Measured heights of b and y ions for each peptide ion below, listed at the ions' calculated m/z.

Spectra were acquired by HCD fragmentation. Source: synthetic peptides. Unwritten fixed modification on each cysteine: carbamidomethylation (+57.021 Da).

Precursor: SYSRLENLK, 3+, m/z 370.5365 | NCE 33
147.113: 0.891 (y1)
251.103: 0.084 (b2)
260.197: 0.212 (y2)
304.164: 0.012 (b5^2)
374.240: 0.111 (y3)
386.737: 0.027 (y6^2)
430.253: 1.000 (y7^2)
494.236: 0.025 (b4)
503.282: 0.130 (y4)
511.785: 0.219 (y8^2)
616.366: 0.102 (y5)
736.362: 0.035 (b6)
772.468: 0.012 (y6)

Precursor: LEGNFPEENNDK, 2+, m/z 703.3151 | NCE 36
147.113: 0.049 (y1)
243.134: 0.353 (b2)
262.140: 0.067 (y2)
300.155: 0.097 (b3)
376.183: 0.116 (y3)
414.198: 0.077 (b4)
423.185: 0.126 (y7^2)
490.226: 0.223 (y4)
496.720: 0.024 (y8^2)
561.267: 0.053 (b5)
619.268: 0.217 (y5)
748.311: 0.147 (y6)
845.364: 1.000 (y7)
992.432: 0.128 (y8)
1106.475: 0.017 (y9)
1163.496: 0.115 (y10)
1292.539: 0.012 (y11)

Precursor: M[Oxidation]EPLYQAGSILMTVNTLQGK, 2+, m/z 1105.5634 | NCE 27
277.085: 0.178 (b2)
332.193: 0.149 (y3)
487.222: 0.302 (b4)
650.285: 0.335 (b5)
660.367: 0.191 (y6)
759.436: 0.138 (y7)
849.381: 0.188 (b7)
860.484: 0.398 (y8)
967.524: 1.000 (y18^2)
991.524: 0.318 (y9)
1104.608: 0.392 (y10)
1217.692: 0.104 (y11)
1219.603: 0.107 (b11)
1361.746: 0.680 (y13)
1432.783: 0.652 (y14)
1560.841: 0.362 (y15)

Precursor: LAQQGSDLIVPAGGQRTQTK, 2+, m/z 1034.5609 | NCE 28
185.128: 0.006 (b2)
248.160: 0.005 (y2)
313.187: 0.036 (b3)
376.219: 0.006 (y3)
441.246: 0.031 (b4)
477.267: 0.017 (y4)
498.267: 0.016 (b5)
585.299: 0.017 (b6)
633.368: 0.015 (y5)
684.902: 0.006 (y13^2)
700.326: 0.098 (b7)
761.426: 0.006 (y6)
785.931: 0.007 (y15^2)
813.410: 0.108 (b8)
814.442: 0.049 (y16^2)
818.448: 0.022 (y7)
875.469: 0.045 (y8)
878.471: 0.061 (y17^2)
910.984: 0.008 (b18^2)
926.494: 0.161 (b9)
942.500: 0.082 (y18^2)
946.506: 0.023 (y9)
961.508: 0.028 (b19^2)
978.019: 0.033 (y19^2)
1025.563: 0.356 (b10)
1043.559: 1.000 (y10)
1142.628: 0.279 (y11)
1255.712: 0.108 (y12)
1368.796: 0.090 (y13)
1483.823: 0.018 (y14)
1570.855: 0.016 (y15)
1627.876: 0.035 (y16)

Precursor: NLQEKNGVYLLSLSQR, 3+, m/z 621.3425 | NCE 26
175.119: 0.036 (y1)
228.134: 0.101 (b2)
295.666: 0.008 (y5^2)
303.178: 0.048 (y2)
352.208: 0.040 (y6^2)
356.193: 0.037 (b3)
390.210: 0.263 (y3)
408.751: 0.013 (y7^2)
442.235: 0.048 (b8^2)
485.235: 0.045 (b4)
490.282: 0.042 (y8^2)
503.294: 0.231 (y4)
523.767: 0.237 (b9^2)
580.309: 0.200 (b10^2)
590.326: 1.000 (y5)
613.330: 0.008 (b5)
636.851: 0.037 (b11^2)
680.367: 0.034 (b12^2)
689.396: 0.027 (y12^2)
703.410: 0.645 (y6)
753.917: 0.059 (y13^2)
784.395: 0.103 (b7)
816.494: 0.227 (y7)
817.947: 0.166 (y14^2)
844.454: 0.009 (b15^2)
883.463: 0.248 (b8)
979.557: 0.195 (y8)
1046.526: 0.245 (b9)
1159.611: 0.121 (b10)

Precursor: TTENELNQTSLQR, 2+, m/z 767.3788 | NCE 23
175.119: 0.199 (y1)
203.103: 0.196 (b2)
303.178: 0.302 (y2)
332.145: 0.076 (b3)
416.262: 0.160 (y3)
446.188: 0.117 (b4)
503.294: 0.529 (y4)
575.231: 0.318 (b5)
601.810: 0.095 (y10^2)
604.341: 0.531 (y5)
666.331: 0.274 (y11^2)
688.315: 0.212 (b6)
716.855: 0.069 (y12^2)
732.400: 0.349 (y6)
802.358: 0.105 (b7)
846.443: 1.000 (y7)
930.416: 0.149 (b8)
959.527: 0.691 (y8)
1031.464: 0.128 (b9)
1088.569: 0.198 (y9)
1202.612: 0.287 (y10)
1331.655: 0.156 (y11)

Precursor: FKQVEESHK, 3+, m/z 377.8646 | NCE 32
147.113: 0.623 (y1)
186.106: 0.108 (y3^2)
202.618: 0.051 (b3^2)
276.171: 0.749 (b2)
284.172: 0.702 (y2)
371.204: 0.780 (y3)
404.229: 1.000 (b3)
428.712: 0.049 (y7^2)
492.759: 0.217 (y8^2)
500.246: 0.795 (y4)
503.298: 0.250 (b4)
629.289: 0.646 (y5)
728.357: 0.336 (y6)
856.416: 0.125 (y7)

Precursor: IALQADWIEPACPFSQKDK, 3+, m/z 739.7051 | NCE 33
147.113: 0.218 (y1)
185.128: 0.730 (b2)
262.140: 0.081 (y2)
298.213: 0.098 (b3)
425.227: 0.128 (y7^2)
505.242: 0.109 (y8^2)
518.293: 0.073 (y4)
589.287: 0.506 (y10^2)
605.325: 0.154 (y5)
612.335: 0.124 (b6)
653.808: 0.084 (y11^2)
710.350: 0.117 (y12^2)
752.394: 0.132 (y6)
798.414: 0.192 (b7)
803.390: 0.106 (y13^2)
849.446: 0.804 (y7)
860.904: 0.088 (y14^2)
896.422: 0.146 (y15^2)
978.488: 0.094 (b17^2)
1009.477: 0.275 (y8)
1080.514: 0.140 (y9)
1177.567: 1.000 (y10)
1306.610: 0.227 (y11)
1419.694: 0.096 (y12)

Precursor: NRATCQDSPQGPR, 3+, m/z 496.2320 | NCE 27
175.119: 0.014 (y1)
222.122: 0.014 (b4^2)
271.151: 0.095 (b2)
272.172: 0.040 (y2)
277.656: 0.437 (y5^2)
302.137: 0.060 (b5^2)
321.172: 0.088 (y6^2)
329.193: 0.257 (y3)
342.188: 0.073 (b3)
366.166: 0.058 (b6^2)
423.680: 0.155 (b7^2)
442.715: 0.011 (y8^2)
443.236: 0.346 (b4)
457.252: 0.136 (y4)
467.196: 0.159 (b8^2)
515.722: 0.016 (b9^2)
522.730: 0.025 (y9^2)
554.305: 1.000 (y5)
579.751: 0.003 (b10^2)
603.267: 0.260 (b5)
608.262: 0.004 (b11^2)
608.772: 0.005 (y11^2)
641.337: 0.394 (y6)
686.823: 0.004 (y12^2)
731.325: 0.108 (b6)
756.363: 0.307 (y7)
846.352: 0.152 (b7)
884.422: 0.073 (y8)
933.384: 0.188 (b8)

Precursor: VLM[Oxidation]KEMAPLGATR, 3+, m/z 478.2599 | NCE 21
175.119: 0.021 (y1)
213.160: 0.120 (b2)
307.685: 1.000 (y6^2)
343.203: 0.035 (y7^2)
347.204: 0.035 (y3)
360.195: 0.021 (b3)
374.690: 0.030 (b6^2)
404.225: 0.577 (y4)
410.209: 0.134 (b7^2)
458.735: 0.202 (b8^2)
515.277: 0.061 (b9^2)
517.309: 0.212 (y5)
537.292: 0.033 (y10^2)
543.788: 0.017 (b10^2)
610.810: 0.394 (y11^2)
614.362: 0.506 (y6)
617.333: 0.028 (b5)
667.352: 0.146 (y12^2)
685.399: 0.024 (y7)
748.373: 0.073 (b6)
819.410: 0.386 (b7)

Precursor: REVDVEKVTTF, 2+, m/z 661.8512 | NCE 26
166.086: 0.214 (y1)
267.134: 0.364 (y2)
286.151: 0.052 (b2)
368.182: 0.332 (y3)
385.219: 0.081 (b3)
428.730: 0.078 (b7^2)
467.250: 0.078 (y4)
478.264: 0.799 (b8^2)
500.246: 0.478 (b4)
528.788: 1.000 (b9^2)
579.312: 0.925 (b10^2)
595.345: 0.102 (y5)
599.315: 0.305 (b5)
728.357: 0.886 (b6)
823.456: 0.213 (y7)
856.452: 0.713 (b7)
955.521: 0.792 (b8)
1056.568: 0.210 (b9)